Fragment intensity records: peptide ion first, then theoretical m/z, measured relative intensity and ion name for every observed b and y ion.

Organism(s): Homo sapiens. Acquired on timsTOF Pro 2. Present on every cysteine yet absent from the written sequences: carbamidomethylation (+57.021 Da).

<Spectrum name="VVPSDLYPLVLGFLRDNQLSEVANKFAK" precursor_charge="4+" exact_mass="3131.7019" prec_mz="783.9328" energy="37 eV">
<mass_to_charge>365.22 389.23 453.76 493.31 497.27 553.81 607.36 678.39 777.46 906.50 969.02 993.54 1025.56 1075.09 1131.63 1180.16 1261.69 1318.23 1375.75</mass_to_charge>
<i>37 32 100 70 58 14 38 68 14 39 46 63 70 32 18 82 15 15 58</i>
<ion>"y(3)" "y(7)^2" "y(8)^2" "y(4)" "y(9)^2" "y(10)^2" "y(5)" "y(6)" "y(7)" "y(8)" "y(17)^2" "y(9)" "y(18)^2" "y(19)^2" "y(20)^2" "y(21)^2" "y(22)^2" "y(23)^2" "y(24)^2"</ion>
</Spectrum>

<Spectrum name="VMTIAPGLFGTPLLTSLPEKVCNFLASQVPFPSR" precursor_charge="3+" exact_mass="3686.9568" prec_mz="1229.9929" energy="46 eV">
<mass_to_charge>332.16 359.20 445.25 516.29 603.32 613.34 783.44 988.51 988.52 1088.58 1300.70 1362.72 1453.27 1509.81 1512.85 1586.85 1622.37</mass_to_charge>
<i>80 53 52 12 67 31 12 100 34 13 39 14 27 41 14 82 67</i>
<ion>"b(3)" "y(3)" "b(4)" "b(5)" "y(5)" "b(6)" "b(8)" "y(17)^2" "y(9)" "b(11)" "y(23)^2" "y(12)" "y(26)^2" "y(27)^2" "b(15)" "y(29)^2" "y(30)^2"</ion>
</Spectrum>

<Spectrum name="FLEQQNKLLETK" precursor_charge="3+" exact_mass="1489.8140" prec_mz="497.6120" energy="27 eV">
<mass_to_charge>248.16 377.20 487.29 490.29 551.32 603.37 615.84 622.34 646.32 672.38 731.47 845.51 973.57 1101.63 1230.67</mass_to_charge>
<i>33 40 24 52 67 34 100 12 62 76 53 14 17 12 35</i>
<ion>"y(2)" "y(3)" "y(8)^2" "y(4)" "y(9)^2" "y(5)" "y(10)^2" "b(10)^2" "b(5)" "y(11)^2" "y(6)" "y(7)" "y(8)" "y(9)" "y(10)"</ion>
</Spectrum>

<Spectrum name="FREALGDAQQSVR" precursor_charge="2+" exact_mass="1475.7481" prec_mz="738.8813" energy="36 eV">
<mass_to_charge>489.28 688.37 789.39 803.40 860.42 860.43 973.51 1044.54 1116.54 1173.59</mass_to_charge>
<i>100 35 59 60 16 78 19 16 48 38</i>
<ion>"y(4)" "y(6)" "b(7)" "y(7)" "y(8)" "b(8)" "y(9)" "y(10)" "b(10)" "y(11)"</ion>
</Spectrum>

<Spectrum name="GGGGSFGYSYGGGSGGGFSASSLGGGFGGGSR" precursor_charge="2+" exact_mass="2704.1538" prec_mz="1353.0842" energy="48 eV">
<mass_to_charge>463.19 751.35 933.37 1038.50 1191.47 1509.60</mass_to_charge>
<i>76 20 100 19 58 19</i>
<ion>"b(6)" "y(9)" "b(10)" "y(12)" "b(14)" "b(18)"</ion>
</Spectrum>

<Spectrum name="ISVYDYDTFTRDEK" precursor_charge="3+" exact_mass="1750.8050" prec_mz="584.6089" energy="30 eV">
<mass_to_charge>276.16 300.19 391.18 448.73 506.24 547.28 587.77 645.29 648.33 726.82 776.35 795.40 819.87 896.45 1011.47 1174.54 1289.56</mass_to_charge>
<i>36 35 15 74 94 71 65 85 100 86 15 92 30 74 44 48 18</i>
<ion>"y(2)" "b(3)" "y(3)" "y(7)^2" "y(8)^2" "y(4)" "y(9)^2" "y(10)^2" "y(5)" "y(11)^2" "y(12)^2" "y(6)" "y(13)^2" "y(7)" "y(8)" "y(9)" "y(10)"</ion>
</Spectrum>

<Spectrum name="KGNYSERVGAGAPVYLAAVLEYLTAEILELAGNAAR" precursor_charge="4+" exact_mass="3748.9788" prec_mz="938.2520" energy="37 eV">
<mass_to_charge>317.19 431.24 488.26 559.29 560.28 595.80 672.38 693.86 801.42 867.45 867.46 902.97 914.51 952.50 1027.59 1073.57 1155.10 1156.63 1227.67 1362.21 1418.75</mass_to_charge>
<i>33 10 100 22 49 93 20 10 56 38 51 52 22 31 39 10 10 30 40 21 12</i>
<ion>"y(3)" "y(4)" "y(5)" "y(6)" "b(11)^2" "b(12)^2" "y(7)" "b(14)^2" "y(8)" "b(17)^2" "y(16)^2" "b(18)^2" "y(9)" "b(19)^2" "y(10)" "b(21)^2" "b(22)^2" "y(11)" "y(12)" "b(26)^2" "b(27)^2"</ion>
</Spectrum>